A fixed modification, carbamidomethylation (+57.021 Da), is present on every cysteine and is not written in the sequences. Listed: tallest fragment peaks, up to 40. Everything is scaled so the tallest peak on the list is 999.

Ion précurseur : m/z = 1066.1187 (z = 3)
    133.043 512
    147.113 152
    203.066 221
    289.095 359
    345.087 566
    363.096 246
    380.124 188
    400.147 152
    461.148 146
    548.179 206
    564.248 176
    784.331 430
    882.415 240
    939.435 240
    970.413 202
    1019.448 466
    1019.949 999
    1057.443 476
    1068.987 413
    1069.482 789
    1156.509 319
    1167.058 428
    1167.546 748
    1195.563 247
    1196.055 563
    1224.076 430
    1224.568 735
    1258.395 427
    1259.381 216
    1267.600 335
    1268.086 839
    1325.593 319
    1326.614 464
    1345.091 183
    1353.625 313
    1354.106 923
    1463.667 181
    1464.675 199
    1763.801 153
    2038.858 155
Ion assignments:
y18 2+ 13C	1019.949
y19 2+ 13C	1069.482
y23 2+ 13C	1224.568
b3-H2O	345.087
y22 2+ 13C	1196.055
immonium C(cam)	133.043
y9	1057.443
y18 2+	1019.448
y12	1326.614
y7	784.331
y23 2+	1224.076
y21 2+	1167.058
y19 2+	1068.987
internal-CQ	289.095
y24 2+	1267.600
y10	1156.509
y26 2+	1353.625
y22 2+	1195.563
b3	363.096
y17 2+	939.435
b2	203.066
b5	548.179
y8	970.413
y13 13C	1464.675
y26-NH3 2+	1345.091
y13	1463.667
y5	564.248
y1	147.113
internal-CQGD	461.148
Assignment: DSCQGDSGGPVVCN(+0.98)GELHGIVSWGYGCAEK
Certainty: unlikely
Competing matches: n/a
Observed mass: 3195.334 Da

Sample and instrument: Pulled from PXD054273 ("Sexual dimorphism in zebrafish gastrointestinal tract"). Sample source (organism): Danio rerio. Recorded for this sample: material: gastrointestinal tract. Proteolysis was carried out with trypsin. Spectra were recorded on Q Exactive HF using HCD fragmentation.